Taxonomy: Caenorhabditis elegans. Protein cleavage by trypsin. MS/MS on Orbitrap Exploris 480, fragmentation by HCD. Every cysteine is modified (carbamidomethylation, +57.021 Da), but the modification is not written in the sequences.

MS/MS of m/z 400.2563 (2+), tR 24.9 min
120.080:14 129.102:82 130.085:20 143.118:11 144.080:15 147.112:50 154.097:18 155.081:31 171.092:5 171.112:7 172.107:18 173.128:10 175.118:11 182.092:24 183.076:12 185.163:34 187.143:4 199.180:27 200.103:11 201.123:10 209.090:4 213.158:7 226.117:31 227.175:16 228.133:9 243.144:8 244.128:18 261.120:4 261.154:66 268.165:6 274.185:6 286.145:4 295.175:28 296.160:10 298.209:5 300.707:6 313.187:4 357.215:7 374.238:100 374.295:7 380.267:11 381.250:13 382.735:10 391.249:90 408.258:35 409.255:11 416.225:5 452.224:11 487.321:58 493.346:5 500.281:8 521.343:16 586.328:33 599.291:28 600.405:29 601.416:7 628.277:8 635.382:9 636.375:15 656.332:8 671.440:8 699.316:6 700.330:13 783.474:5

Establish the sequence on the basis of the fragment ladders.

Taking the precursor at m/z 400.2563 with its charge of 2+, we get a neutral mass of 798.498 Da.

y series read C-terminus first; origin at water plus a proton (19.018):
y1 147.112: +128.094 = K
y2 261.154: +114.042 = N
y3 374.238: +113.084 = L/I
y4 487.321: +113.083 = L/I
y5 600.405: +113.084 = L/I
y6 671.440: +71.035 = A
End of the y ladder to MH+: 128.07 = Q

The b series is read from the N-terminus and starts from a proton (1.007):
b2 200.103: +199.096 = a gap that could be A + Q
b3 313.187: +113.084 = L/I

The peptide matched here is QALILNK; its mass is calculated as 798.496 Da. The mass differences alone cannot distinguish L from I.

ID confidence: secure
Peaks accounted for: 129.10 y1-H2O, 130.09 y1-NH3, 147.11 y1, 172.11 a2, 182.09 b2-H2O, 183.08 b2-NH3, 199.18 internal LI-CO, 200.10 b2, 227.18 internal LI, 228.13 internal LN, 243.14 y2-H2O, 244.13 y2-NH3, 261.15 y2, 295.18 b3-H2O, 296.16 b3-NH3, 298.21 internal ALI, 300.71 y5^2, 313.19 b3, 357.22 y3-NH3, 374.24 y3, 391.25 precursor-H2O^2, 408.26 b4-H2O, 487.32 y4, 521.34 b5-H2O, 600.41 y5, 635.38 b6-H2O, 671.44 y6